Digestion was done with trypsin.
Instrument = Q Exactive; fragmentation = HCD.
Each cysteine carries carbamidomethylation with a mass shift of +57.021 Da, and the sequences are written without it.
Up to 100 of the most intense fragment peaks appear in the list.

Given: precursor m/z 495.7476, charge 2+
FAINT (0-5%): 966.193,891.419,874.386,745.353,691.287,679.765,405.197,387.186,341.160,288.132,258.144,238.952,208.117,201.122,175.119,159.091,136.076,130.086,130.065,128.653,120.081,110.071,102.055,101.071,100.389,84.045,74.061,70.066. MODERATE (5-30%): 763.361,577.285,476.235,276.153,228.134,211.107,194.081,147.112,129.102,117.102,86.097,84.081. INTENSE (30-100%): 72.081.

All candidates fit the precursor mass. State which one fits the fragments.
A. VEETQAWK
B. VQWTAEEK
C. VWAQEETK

B. Ion types: b and y; matched: 2 for A, 8 for B and 2 for C.

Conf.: very high
Explained peaks:
* 72.081 = imm(V)
* 763.361 = y6
* 228.134 = b2
* 84.081 = imm(K-NH3)
* 129.102 = y1-H2O
* 211.107 = b2-NH3
* 577.285 = y5
* 476.235 = y4
* 276.153 = y2
* 147.112 = y1
* 874.386 = y7-NH3
* 258.144 = y2-H2O
* 159.091 = imm(W)
* 101.071 = imm(Q)
* 130.086 = y1-NH3
* 405.197 = y3
* 387.186 = y3-H2O
* 102.055 = imm(E)
* 84.045 = imm(E-H2O)
* 74.061 = imm(T)
* 745.353 = y6-H2O
* 891.419 = y7
* 288.132 = WT internal